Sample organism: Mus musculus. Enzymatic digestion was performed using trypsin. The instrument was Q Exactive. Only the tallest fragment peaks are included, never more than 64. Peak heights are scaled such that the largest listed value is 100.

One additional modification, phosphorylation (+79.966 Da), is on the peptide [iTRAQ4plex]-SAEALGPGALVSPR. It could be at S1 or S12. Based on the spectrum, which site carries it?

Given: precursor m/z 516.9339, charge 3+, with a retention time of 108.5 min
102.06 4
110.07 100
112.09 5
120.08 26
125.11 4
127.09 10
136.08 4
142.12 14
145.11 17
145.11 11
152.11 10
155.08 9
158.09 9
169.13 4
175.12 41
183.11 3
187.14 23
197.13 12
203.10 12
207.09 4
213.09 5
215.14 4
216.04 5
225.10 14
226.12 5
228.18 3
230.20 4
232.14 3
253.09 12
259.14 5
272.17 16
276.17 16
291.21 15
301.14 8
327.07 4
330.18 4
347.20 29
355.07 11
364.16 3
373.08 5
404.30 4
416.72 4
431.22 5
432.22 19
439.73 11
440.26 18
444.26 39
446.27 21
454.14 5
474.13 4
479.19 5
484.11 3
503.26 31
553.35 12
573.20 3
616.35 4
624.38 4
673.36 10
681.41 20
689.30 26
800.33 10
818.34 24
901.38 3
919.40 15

ion(s): b3 at 432.22, b4 at 503.26 and b6 at 673.36 | fits: S12 | does not fit: S1. Site = S12; peptide = [iTRAQ4plex]-SAEALGPGALVS[Phospho]PR.

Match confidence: confident, 99%
Assignments: 102.06 is Imm-E; 112.09 is Imm-R-17; 145.11 is cleaved tag; 158.09 is y1-17; 175.12 is y1; 226.12 is int(PGA); 232.14 is b1; 272.17 is y2; 432.22 is b3; 440.26 is y4-98; 503.26 is b4; 553.35 is y5-98; 616.35 is b5; 624.38 is y6-98; 673.36 is b6; 681.41 is y7-98